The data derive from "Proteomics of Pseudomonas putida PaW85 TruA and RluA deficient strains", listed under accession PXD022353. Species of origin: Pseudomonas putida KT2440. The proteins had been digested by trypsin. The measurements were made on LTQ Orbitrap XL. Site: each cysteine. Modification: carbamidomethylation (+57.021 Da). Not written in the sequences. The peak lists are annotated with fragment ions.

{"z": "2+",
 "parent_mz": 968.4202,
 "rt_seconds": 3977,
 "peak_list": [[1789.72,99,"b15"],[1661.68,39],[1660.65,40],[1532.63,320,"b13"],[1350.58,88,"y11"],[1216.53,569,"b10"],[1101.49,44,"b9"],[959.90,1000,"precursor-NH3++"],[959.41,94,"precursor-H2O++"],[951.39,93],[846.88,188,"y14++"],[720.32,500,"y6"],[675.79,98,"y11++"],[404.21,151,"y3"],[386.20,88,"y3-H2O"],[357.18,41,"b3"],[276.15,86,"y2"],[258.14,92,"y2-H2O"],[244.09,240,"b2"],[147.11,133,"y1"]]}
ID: NELNDERVMDSNDQEK
Est. probability: 99%
Calculated monoisotopic mass: 1934.8276 Da
Precursor error: -0.9 ppm
Explained intensity: 96%
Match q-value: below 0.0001
Organism: Pseudomonas putida
Measured neutral mass: 1934.826 Da
Stretches of unproven order: N1-E2, N4-D5, E6-M9, S11-D13